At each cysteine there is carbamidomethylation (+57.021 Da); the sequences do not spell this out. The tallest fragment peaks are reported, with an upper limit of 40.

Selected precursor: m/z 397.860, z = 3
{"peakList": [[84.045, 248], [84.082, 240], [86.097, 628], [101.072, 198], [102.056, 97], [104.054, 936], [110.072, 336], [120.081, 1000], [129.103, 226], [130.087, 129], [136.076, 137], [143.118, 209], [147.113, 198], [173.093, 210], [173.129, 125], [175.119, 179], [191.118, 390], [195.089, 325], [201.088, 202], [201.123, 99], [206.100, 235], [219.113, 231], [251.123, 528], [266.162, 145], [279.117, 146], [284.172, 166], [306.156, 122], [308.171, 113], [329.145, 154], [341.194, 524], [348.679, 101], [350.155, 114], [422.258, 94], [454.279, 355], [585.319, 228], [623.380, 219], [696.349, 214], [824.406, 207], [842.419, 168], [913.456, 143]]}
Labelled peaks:
- 120.08: imm F
- 104.05: imm M
- 86.10: imm L/I
- 251.12: a_2
- 341.19: y_3
- 191.12: internal FA-CO
- 454.28: y_4
- 110.07: imm H
- 195.09: internal GH
- 84.05: imm E-H2O
- 84.08: imm K-NH3
- 219.11: internal FA
- 585.32: y_5
- 129.10: y_1-H2O
- 696.35: y_6-NH3
- 173.09: internal AE-CO
- 824.41: y_7-H2O
- 201.09: internal AE
- 147.11: y_1
- 101.07: imm Q
- 842.42: y_7
- 284.17: y_2
- 329.15: internal AEQ
- 279.12: b_2
- 266.16: y_2-H2O
- 913.46: y_8
- 130.09: y_1-NH3
- 350.16: b_3
- 308.17: internal IGH
- 348.68: y_6-NH3++
- 102.06: imm E
Rank 1: MFAEQMIGHK - confident, 99%
PTMs: none
Molecular formula: C52H82N14O14S2
Theoretical neutral mass: 1190.5576 Da
Bonds covered: 7 of 9
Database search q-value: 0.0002
From protein: Succinate--CoA ligase [ADP-forming] subunit beta, mitochondrial (SMACR_00014, A0A8S8ZFW9)
Protein positions: 114-123
Neutral mass: 1190.558 Da
Order taken from the database: M1-F2, E4-Q5

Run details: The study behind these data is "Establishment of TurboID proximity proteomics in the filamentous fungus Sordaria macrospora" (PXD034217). Sampled organism(s): Sordaria macrospora. Experimental condition: material: mycelium; medium: Sordaria Westergaard's medium with 50 nM biotin and 40 mg/L arginine; time: 4 days growth; treatment: biotin boost 10 µM, 30 min; extract: biotin affinity purification (Strep-Tactin). Protease used: trypsin. Note that the instrument was Q Exactive HF. Note that fragments of known charge are reported as if singly charged.